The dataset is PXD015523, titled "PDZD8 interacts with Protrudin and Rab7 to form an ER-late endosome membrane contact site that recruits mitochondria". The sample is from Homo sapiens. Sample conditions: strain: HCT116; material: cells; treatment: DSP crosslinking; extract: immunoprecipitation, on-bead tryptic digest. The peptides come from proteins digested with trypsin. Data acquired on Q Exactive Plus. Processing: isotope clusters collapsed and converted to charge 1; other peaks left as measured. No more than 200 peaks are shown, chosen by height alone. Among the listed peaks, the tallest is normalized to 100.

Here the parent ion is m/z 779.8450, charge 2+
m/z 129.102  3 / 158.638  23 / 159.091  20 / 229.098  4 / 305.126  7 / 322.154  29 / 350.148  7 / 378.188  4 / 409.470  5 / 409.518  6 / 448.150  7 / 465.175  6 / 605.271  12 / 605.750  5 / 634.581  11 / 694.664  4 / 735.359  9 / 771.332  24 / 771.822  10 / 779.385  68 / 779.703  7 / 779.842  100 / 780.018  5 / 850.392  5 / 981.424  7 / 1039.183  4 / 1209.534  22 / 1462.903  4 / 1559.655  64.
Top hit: WYDLMDNKDKGSS (strong)
Mods: none | Molecular formula: C67H99N17O24S | Matched intensity: 50% | Backbone bonds with an ion: 5 of 12 | Organism: Homo sapiens | Residues whose order the peaks leave open: W1-Y2, N7-S13
Ions assigned:
- immonium W, 159.09
- a2, 322.15
- b2, 350.15
- b3, 465.18
- y11(2+), 605.27
- y7, 735.36
- parent-17(2+), 771.33
- parent(2+), 779.84
- y8, 850.39
- y9, 981.42
- y11, 1209.53